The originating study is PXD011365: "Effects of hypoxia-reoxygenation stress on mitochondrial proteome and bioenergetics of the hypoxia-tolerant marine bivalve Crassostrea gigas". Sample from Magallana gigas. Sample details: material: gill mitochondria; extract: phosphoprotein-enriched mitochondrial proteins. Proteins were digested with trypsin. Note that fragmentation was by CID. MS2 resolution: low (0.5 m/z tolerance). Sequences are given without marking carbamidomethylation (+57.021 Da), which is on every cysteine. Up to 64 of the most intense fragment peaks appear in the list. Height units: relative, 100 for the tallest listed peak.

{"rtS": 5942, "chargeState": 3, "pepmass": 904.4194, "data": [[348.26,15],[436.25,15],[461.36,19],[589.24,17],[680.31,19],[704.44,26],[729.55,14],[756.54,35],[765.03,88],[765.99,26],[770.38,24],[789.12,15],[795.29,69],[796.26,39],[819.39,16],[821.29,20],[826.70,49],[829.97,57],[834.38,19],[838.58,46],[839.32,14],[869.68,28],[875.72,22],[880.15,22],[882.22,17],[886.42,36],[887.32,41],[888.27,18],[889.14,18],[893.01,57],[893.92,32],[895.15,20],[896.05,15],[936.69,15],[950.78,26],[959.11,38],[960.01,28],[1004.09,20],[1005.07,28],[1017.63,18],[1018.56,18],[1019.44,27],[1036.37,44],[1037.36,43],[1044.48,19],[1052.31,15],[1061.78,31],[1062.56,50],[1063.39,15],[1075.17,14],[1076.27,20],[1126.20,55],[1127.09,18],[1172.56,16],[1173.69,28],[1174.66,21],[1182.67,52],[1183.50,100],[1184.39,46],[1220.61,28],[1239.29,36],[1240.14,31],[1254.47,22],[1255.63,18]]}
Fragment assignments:
- y4+, 436.25
- y6+ +DE, 680.31
- y7+ +D, 795.29
- y9+ +QI, 1036.37
- y10+ +F, 1183.50
- y11+ +A, 1254.47
- y14++ +GNN, 770.38
- y15++ +Q, 834.38
- y19++, 1061.78
- y20++ +K, 1126.20
- y21++ +L, 1182.67
- y22++ +I, 1239.29
- y22+++, 826.70
- y23+++ +F, 875.72
- b3+ +SFI, 348.26
- b4+ +L, 461.36
- b5+ +K, 589.24
- b6+ +D, 704.44
- b9+ +PNE, 1044.48
- b10+ +Q, 1172.56
- b13++ +GNN, 729.55
- b14++ +A, 765.03
- b15++ +F, 838.58
- b17++ +QI, 959.11
- y9-NH3+, 1019.44
- y7+ iso1, 796.26
- y10+ iso1, 1184.39
- y11+ iso1, 1255.63
Sequence: SFILKDPNEQGNNAFQIDDESDSK, 0.99
Mods: none | Elemental formula: C115H175N31O45 | Calculated monoisotopic mass: 2710.2358 Da | Precursor error: +0.2 ppm | Explained intensity: 52% | Cleavages seen: 14 of 23